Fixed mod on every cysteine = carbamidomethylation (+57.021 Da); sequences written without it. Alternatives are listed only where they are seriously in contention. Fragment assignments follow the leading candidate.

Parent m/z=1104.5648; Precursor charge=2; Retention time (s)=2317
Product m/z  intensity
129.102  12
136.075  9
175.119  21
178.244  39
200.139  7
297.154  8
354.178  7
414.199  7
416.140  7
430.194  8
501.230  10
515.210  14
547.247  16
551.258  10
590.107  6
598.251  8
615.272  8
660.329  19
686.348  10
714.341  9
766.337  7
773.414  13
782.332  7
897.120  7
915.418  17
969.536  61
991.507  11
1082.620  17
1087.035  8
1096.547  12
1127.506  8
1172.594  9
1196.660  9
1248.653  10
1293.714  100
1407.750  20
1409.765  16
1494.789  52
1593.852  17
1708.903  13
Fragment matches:
* 175.119 = y1
* 547.247 = y4
* 660.329 = y5
* 773.414 = y6
* 969.536 = y8
* 1082.620 = y9
* 1196.660 = y10
* 1293.714 = y11
* 1407.750 = y12
* 1494.789 = y13
* 1593.852 = y14
* 200.139 = b2
* 430.194 = b4
* 501.230 = b5
* 615.272 = b6
* 714.341 = b7
* 915.418 = b9
* 297.154 = b3-H2O
* 598.251 = b6-NH3
* 686.348 = a7
* 416.140 = internal DDAN
Likeliest peptide: AKDDANVSNPNLPVIIQEDR - 99%
Formula: C93H154N28O34; Monoisotopic mass: 2207.1182 Da; Error: -1.4 ppm; Bond coverage: 14 of 19

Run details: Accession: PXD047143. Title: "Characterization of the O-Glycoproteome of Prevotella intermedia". organism=Prevotella intermedia ATCC 25611 = DSM 20706. Sample details: strain: ATCC 25611. Proteolysis: trypsin. Run on Orbitrap Fusion Lumos.